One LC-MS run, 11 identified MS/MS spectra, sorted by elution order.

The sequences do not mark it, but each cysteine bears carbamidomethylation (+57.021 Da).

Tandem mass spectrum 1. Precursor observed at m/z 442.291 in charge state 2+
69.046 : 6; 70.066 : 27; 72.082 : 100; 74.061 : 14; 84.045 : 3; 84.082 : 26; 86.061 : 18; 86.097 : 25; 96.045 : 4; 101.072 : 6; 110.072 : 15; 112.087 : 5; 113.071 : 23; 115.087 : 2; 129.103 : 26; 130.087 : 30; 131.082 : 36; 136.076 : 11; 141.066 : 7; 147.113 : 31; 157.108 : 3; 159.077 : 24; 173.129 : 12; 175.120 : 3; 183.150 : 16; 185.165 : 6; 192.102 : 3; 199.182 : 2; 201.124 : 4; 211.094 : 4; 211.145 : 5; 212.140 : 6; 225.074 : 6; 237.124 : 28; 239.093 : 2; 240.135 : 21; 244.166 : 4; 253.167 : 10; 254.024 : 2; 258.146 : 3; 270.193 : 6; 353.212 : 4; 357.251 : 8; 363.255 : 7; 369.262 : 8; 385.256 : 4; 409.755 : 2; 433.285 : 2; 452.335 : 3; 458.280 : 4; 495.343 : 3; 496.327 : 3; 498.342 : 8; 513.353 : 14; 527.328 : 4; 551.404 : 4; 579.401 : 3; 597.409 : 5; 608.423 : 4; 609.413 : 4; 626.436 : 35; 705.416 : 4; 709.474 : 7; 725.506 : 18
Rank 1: GTVIRPIK [very high]
Taxon: Nitrospira moscoviensis; Order not fixed by the main ion series: G1-T2, P6-I7
Peaks accounted for: {"imm P": 70.066, "imm V": 72.082, "imm T": 74.061, "imm K-NH3": 84.082, "imm L/I": 86.097, "imm R-NH3": 112.087, "y1-H2O": 129.103, "y1-NH3": 130.087, "a2": 131.082, "b2-H2O": 141.066, "y1": 147.113, "b2": 159.077, "TV-CO internal": 173.129, "PI-CO internal": 183.150, "TV internal": 201.124, "PI internal": 211.145, "b3-H2O": 240.135, "b3": 258.146, "IR internal": 270.193, "y3": 357.251, "y6^2+": 363.255, "VIR internal": 369.262, "parent-H2O^2+": 433.285, "y4-H2O": 495.343, "y4-NH3": 496.327, "y4": 513.353, "b5": 527.328, "y5-NH3": 609.413, "y5": 626.436, "y6": 725.506}

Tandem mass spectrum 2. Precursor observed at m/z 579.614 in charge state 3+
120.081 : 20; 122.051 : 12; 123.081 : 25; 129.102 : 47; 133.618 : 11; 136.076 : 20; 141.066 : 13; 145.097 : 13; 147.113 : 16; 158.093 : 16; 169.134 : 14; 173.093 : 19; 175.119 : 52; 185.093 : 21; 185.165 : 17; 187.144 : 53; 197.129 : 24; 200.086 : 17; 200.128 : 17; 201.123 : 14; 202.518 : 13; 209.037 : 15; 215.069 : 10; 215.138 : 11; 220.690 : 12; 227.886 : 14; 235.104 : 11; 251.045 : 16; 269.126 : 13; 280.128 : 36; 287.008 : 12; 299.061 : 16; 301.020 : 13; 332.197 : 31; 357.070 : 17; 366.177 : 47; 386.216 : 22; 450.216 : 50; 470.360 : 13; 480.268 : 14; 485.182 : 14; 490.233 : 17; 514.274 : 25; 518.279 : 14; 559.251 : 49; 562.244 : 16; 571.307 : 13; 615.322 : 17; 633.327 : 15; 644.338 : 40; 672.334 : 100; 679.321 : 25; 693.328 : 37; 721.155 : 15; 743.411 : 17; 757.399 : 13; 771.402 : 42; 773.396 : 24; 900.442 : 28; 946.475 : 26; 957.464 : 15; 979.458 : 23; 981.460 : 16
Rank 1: TRDEGIVEGTTQGM(+15.99)AR [very high]
Taxon: Nitrospira moscoviensis; Order not fixed by the main ion series: T1-G5, T11-Q12, G13-A15
Peaks accounted for: {"y1-NH3": 158.093, "y1": 175.119, "b5^2+": 280.128, "y4-CH4SO": 386.216, "y4": 450.216, "y5-CH4SO": 514.274, "b5": 559.251, "y6-CH4SO": 615.322, "a6": 644.338, "b6": 672.334, "y6": 679.321, "a7": 743.411, "b7": 771.402, "y8-CH4SO": 773.396, "b8": 900.442, "b9": 957.464}

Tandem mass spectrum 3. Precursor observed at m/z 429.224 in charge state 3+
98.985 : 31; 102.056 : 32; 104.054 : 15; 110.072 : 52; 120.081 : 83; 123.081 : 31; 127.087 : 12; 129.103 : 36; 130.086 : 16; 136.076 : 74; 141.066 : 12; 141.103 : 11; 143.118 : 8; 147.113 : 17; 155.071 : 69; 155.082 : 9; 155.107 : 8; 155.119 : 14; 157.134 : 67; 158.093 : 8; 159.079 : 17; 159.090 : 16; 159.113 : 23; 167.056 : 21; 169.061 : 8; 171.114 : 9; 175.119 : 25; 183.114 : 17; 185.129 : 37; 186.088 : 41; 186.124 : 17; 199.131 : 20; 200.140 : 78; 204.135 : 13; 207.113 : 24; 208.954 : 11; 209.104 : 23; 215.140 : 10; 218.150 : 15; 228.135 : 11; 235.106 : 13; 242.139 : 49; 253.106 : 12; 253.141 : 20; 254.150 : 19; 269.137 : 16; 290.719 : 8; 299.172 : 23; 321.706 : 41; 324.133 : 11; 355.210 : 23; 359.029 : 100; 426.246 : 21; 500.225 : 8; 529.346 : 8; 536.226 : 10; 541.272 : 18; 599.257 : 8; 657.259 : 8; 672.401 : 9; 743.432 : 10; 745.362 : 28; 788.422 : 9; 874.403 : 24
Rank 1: LANIEGFDAHAK [very high]
Taxon: Nitrospira moscoviensis; Order not fixed by the main ion series: L1-A2, G6-F7
Peaks accounted for: {"imm E": 102.056, "imm H": 110.072, "imm F": 120.081, "y1-H2O": 129.103, "y1-NH3": 130.086, "y1": 147.113, "a2": 157.134, "b2": 185.129, "y2-H2O": 200.140, "y2": 218.150, "b3": 299.172, "DAH internal": 324.133, "y3": 355.210, "y4": 426.246, "y5": 541.272, "y7": 745.362, "y8": 874.403}

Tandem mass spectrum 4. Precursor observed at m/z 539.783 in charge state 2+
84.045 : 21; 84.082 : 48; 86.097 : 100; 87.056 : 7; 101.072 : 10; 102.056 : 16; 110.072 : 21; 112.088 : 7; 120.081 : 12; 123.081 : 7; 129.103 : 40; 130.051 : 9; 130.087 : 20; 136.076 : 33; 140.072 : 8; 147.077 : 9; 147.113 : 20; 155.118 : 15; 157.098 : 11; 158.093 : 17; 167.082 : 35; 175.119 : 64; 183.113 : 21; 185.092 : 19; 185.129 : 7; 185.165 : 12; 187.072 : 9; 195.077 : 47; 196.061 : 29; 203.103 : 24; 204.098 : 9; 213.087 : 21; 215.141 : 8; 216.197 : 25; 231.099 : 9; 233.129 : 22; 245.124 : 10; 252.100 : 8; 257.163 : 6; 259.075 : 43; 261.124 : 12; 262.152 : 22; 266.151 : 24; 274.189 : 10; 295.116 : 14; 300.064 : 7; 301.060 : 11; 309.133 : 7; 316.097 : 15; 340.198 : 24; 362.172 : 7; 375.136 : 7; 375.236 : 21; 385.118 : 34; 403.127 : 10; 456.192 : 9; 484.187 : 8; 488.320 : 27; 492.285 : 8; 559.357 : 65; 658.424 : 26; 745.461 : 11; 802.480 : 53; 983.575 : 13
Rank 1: EM(+15.99)GSVALLSR [very high]
Taxon: Nitrospira moscoviensis; Order not fixed by the main ion series: E1-M2
Peaks accounted for: {"imm E-H2O": 84.045, "imm L/I": 86.097, "a1": 102.056, "imm R-NH3": 112.088, "y1-NH3": 158.093, "y1": 175.119, "b2-CH4SO": 213.087, "y2-NH3": 245.124, "b2-H2O": 259.075, "y2": 262.152, "b3-H2O": 316.097, "y3": 375.236, "b4-H2O": 403.127, "y4": 488.320, "y5": 559.357, "y6": 658.424, "y7": 745.461, "y8": 802.480}

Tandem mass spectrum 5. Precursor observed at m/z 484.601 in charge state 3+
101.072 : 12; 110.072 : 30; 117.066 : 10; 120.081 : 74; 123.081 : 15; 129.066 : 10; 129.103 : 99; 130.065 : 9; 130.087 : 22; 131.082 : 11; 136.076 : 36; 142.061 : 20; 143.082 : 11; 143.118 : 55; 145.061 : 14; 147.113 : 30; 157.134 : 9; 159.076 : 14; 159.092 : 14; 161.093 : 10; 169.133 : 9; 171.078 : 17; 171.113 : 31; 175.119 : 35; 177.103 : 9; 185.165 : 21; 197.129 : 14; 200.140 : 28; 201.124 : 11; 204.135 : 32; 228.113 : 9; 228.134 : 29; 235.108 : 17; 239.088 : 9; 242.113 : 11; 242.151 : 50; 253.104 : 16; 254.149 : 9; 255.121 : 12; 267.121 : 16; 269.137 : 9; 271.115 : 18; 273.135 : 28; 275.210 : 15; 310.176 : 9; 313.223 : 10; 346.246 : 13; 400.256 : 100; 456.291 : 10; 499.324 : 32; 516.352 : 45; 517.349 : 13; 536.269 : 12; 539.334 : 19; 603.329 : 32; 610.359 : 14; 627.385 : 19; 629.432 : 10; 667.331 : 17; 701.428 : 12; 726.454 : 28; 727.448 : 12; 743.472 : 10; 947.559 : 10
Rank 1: GSTSATGFNIGLAKK [very high]
Taxon: Nitrospira moscoviensis; Order not fixed by the main ion series: G1-S2, T3-T6, G7-F8, G11-L12
Peaks accounted for: {"a2": 117.066, "imm F": 120.081, "y1-H2O": 129.103, "y1-NH3": 130.087, "b2": 145.061, "y1": 147.113, "GLA internal": 242.151, "y2": 275.210, "LAK internal": 313.223, "y3": 346.246, "y5-NH3": 499.324, "y5": 516.352, "y6": 629.432, "y7-NH3": 726.454, "y7": 743.472, "y9": 947.559}

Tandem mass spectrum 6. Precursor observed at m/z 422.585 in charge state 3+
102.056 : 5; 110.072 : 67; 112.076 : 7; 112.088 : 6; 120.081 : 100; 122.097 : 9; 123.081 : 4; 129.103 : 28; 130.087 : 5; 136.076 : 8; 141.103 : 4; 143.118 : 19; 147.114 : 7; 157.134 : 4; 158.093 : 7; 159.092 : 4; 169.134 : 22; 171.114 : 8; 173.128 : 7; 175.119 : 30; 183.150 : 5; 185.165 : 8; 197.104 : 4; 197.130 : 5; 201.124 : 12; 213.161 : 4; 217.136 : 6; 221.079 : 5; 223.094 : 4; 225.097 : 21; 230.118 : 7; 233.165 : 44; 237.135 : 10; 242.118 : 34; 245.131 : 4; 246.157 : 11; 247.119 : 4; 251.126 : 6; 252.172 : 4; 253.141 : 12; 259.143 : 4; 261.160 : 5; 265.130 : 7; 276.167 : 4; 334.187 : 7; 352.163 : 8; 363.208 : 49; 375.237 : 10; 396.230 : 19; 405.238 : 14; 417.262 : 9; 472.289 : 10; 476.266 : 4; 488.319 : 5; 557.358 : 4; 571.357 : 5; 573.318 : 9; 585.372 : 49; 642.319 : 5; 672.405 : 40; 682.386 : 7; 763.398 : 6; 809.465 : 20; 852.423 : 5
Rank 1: IFPVHSPIVTR [very high]
Taxon: Nitrospira moscoviensis; Order not fixed by the main ion series: I1-F2, P3-V4
Peaks accounted for: {"imm H": 110.072, "imm R-NH3": 112.088, "imm F": 120.081, "y1-NH3": 158.093, "PV-CO internal": 169.134, "VT-CO internal": 173.128, "y1": 175.119, "IV-CO internal": 185.165, "HS-CO internal": 197.104, "PV internal": 197.130, "VT internal": 201.124, "IV internal": 213.161, "FP-CO internal": 217.136, "HS internal": 225.097, "a2": 233.165, "VH internal": 237.135, "FP internal": 245.131, "y2-NH3": 259.143, "b2": 261.160, "y2": 276.167, "PVH internal": 334.187, "y3": 375.237, "y7-H2O^2+": 396.230, "y7^2+": 405.238, "y4": 488.319, "y5": 585.372, "y6": 672.405, "y7": 809.465}

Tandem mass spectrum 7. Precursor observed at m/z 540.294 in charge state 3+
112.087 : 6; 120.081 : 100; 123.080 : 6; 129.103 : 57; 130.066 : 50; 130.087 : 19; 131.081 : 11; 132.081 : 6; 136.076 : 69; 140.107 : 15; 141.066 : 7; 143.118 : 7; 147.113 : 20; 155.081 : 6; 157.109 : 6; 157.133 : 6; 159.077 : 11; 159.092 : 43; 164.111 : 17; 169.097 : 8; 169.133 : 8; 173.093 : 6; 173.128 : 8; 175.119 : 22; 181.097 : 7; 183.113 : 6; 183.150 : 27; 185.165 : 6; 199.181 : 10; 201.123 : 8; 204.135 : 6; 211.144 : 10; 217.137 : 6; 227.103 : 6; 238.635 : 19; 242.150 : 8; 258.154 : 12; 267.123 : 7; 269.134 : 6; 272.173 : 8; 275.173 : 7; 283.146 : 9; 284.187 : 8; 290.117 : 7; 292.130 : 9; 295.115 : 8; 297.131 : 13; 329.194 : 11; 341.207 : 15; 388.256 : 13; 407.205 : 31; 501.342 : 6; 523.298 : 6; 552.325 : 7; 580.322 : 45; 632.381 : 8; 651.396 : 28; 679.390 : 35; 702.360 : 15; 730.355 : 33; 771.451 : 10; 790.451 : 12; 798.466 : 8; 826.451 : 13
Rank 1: RYSPPEVSAMILQK [very high]
Taxon: Nitrospira moscoviensis; Order not fixed by the main ion series: R1-S3, P4-E6, S8-A9
Peaks accounted for: {"imm R-NH3": 112.087, "y1-H2O": 129.103, "y1-NH3": 130.087, "imm Y": 136.076, "y1": 147.113, "y2": 275.173, "SAM internal": 290.117, "y3": 388.256, "b3": 407.205, "y4": 501.342, "y5": 632.381, "a6": 702.360, "b6": 730.355, "y7": 790.451}

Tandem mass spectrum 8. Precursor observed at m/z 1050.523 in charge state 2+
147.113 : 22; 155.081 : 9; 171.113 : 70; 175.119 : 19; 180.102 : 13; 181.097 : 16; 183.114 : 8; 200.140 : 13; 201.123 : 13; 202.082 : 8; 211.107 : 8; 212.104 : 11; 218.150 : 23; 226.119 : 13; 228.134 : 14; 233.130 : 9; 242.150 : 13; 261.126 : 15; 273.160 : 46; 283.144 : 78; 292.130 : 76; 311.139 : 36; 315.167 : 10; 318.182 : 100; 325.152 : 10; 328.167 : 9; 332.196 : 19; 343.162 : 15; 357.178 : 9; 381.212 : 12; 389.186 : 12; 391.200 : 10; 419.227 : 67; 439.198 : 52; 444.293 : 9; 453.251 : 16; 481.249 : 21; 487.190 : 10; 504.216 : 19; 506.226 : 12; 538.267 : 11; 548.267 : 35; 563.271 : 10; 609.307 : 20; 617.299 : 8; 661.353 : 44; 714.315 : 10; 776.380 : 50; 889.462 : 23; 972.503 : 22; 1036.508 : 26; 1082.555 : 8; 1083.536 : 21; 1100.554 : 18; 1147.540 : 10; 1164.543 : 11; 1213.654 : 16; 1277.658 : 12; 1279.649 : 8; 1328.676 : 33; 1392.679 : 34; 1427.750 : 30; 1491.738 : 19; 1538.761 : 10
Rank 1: AVFYQVDLQM(+15.99)IDLESNAK [very high]
Taxon: Nitrospira moscoviensis; Order not fixed by the main ion series: A1-V2
Peaks accounted for: {"y1": 147.113, "b2": 171.113, "y2-H2O": 200.140, "y2-NH3": 201.123, "SN internal": 202.082, "y2": 218.150, "QV internal": 228.134, "LQ internal": 242.150, "M(+15.99)I internal": 261.126, "FY-CO internal": 283.144, "YQ internal": 292.130, "FY internal": 311.139, "y3-NH3": 315.167, "b3": 318.182, "y3": 332.196, "QVD internal": 343.162, "DLQ internal": 357.178, "LQM(+15.99) internal": 389.186, "YQV internal": 391.200, "y4": 419.227, "FYQ internal": 439.198, "a4": 453.251, "b4": 481.249, "DLQM(+15.99) internal": 504.216, "YQVD internal": 506.226, "VFYQ internal": 538.267, "y5": 548.267, "b5": 609.307, "y6": 661.353, "y7": 776.380, "y8": 889.462, "y9-CH4SO": 972.503, "y9": 1036.508, "y10-CH4SO": 1100.554, "y10-NH3": 1147.540, "y10": 1164.543, "y11-CH4SO": 1213.654, "y11": 1277.658, "y12-CH4SO": 1328.676, "y12": 1392.679, "y13-CH4SO": 1427.750, "y13": 1491.738}

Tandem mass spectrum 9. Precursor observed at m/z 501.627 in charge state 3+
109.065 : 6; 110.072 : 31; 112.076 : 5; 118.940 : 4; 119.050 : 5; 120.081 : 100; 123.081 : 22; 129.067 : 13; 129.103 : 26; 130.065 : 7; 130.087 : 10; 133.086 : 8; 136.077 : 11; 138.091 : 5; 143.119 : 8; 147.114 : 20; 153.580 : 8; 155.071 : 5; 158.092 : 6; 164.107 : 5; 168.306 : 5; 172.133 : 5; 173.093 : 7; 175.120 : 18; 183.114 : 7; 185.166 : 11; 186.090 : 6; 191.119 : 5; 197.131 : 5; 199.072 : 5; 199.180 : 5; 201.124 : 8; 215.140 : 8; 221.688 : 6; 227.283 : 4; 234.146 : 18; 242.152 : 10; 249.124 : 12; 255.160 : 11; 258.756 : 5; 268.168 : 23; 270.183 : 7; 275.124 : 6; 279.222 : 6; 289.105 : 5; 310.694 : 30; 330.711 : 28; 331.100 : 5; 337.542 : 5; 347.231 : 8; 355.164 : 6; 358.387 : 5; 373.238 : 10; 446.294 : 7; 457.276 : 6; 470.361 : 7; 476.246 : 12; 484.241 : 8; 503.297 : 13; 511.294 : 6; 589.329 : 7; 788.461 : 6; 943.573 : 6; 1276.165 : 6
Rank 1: LGVIGGAFDNLVLSK [high]
Taxon: Nitrospira moscoviensis; Order not fixed by the main ion series: L1-V3, I4-F8, D9-V12
Peaks accounted for: {"y2-NH3^2+": 109.065, "imm F": 120.081, "y1-H2O": 129.103, "y1-NH3": 130.087, "a2": 143.119, "y1": 147.114, "GGA internal": 186.090, "y4-NH3^2+": 215.140, "y2": 234.146, "b3": 270.183, "y3": 347.231, "y7": 788.461}

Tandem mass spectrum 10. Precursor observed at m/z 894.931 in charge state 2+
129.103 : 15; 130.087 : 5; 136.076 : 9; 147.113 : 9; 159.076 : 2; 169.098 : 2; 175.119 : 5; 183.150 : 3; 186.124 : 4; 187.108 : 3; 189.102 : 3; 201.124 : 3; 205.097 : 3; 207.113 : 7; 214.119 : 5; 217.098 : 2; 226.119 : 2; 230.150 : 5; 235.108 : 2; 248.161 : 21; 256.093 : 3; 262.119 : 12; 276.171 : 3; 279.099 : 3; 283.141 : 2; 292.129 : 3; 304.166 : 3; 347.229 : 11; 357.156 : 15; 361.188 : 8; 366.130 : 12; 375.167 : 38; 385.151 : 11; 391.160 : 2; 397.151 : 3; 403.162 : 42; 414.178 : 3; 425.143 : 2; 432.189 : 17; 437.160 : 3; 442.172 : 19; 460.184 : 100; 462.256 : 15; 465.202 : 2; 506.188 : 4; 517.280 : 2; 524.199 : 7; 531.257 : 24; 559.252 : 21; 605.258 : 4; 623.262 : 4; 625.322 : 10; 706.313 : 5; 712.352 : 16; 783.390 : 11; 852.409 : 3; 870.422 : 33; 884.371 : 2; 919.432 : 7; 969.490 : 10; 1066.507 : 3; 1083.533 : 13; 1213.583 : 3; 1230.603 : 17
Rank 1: (-17.03)-QGSFGVFNVSASYDVTK [very high]
Taxon: Nitrospira moscoviensis; Order not fixed by the main ion series: Q1-S3
Peaks accounted for: {"y1-H2O": 129.103, "y1-NH3": 130.087, "imm Y": 136.076, "y1": 147.113, "SA internal": 159.076, "VS-H2O internal": 169.098, "NV-CO internal": 186.124, "VS internal": 187.108, "VT internal": 201.124, "FG internal": 205.097, "SF-CO internal": 207.113, "NV internal": 214.119, "SF-H2O internal": 217.098, "y2-H2O": 230.150, "SF internal": 235.108, "y2": 248.161, "b3": 256.093, "FN internal": 262.119, "YD internal": 279.099, "GSF internal": 292.129, "FGV internal": 304.166, "y3": 347.229, "VFN internal": 361.188, "SYD internal": 366.130, "a4": 375.167, "b4-H2O": 385.151, "b4": 403.162, "a5": 432.189, "b5-H2O": 442.172, "b5": 460.184, "y4": 462.256, "SYDV internal": 465.202, "a6": 531.257, "b6": 559.252, "y5": 625.322, "b7": 706.313, "y6": 712.352, "y7": 783.390, "y8-H2O": 852.409, "y8": 870.422, "b9": 919.432, "y9": 969.490, "y10-NH3": 1066.507, "y10": 1083.533, "y11-NH3": 1213.583, "y11": 1230.603}

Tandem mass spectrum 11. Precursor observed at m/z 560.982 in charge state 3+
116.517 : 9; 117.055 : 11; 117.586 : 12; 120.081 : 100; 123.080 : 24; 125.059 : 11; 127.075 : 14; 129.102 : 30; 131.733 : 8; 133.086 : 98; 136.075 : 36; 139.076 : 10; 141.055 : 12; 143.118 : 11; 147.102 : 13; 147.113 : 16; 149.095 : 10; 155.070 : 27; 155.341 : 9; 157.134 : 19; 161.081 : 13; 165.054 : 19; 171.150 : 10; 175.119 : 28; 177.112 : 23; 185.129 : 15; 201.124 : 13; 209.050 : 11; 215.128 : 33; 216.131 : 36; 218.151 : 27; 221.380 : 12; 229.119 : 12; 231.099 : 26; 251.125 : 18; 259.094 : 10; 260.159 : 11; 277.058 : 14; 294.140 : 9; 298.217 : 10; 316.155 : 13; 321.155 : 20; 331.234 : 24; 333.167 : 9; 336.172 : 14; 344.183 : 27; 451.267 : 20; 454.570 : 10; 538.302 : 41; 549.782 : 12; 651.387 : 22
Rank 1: ALILDELFDLSLYR [high]
Taxon: Nitrospira moscoviensis; Order not fixed by the main ion series: A1-L2, L4-D9, L12-Y13
Peaks accounted for: {"imm F": 120.081, "imm Y": 136.075, "a2": 157.134, "y2-NH3^2+": 161.081, "y1": 175.119, "b2": 185.129, "b3": 298.217, "y2-NH3": 321.155, "y3": 451.267, "y4": 538.302, "y5": 651.387}

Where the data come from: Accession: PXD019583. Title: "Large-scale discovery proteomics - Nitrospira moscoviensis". The sample is from Nitrospira moscoviensis. The sample: strain: M-1; genome: NZ_CP011801.1; material: cells; medium: NOB mineral salts medium with nitrite; setting: membrane bioreactor, steady state; extract: membrane protein fraction (DDM solubilised). Peptides were generated by digestion with trypsin. Note that the instrument was Q Exactive.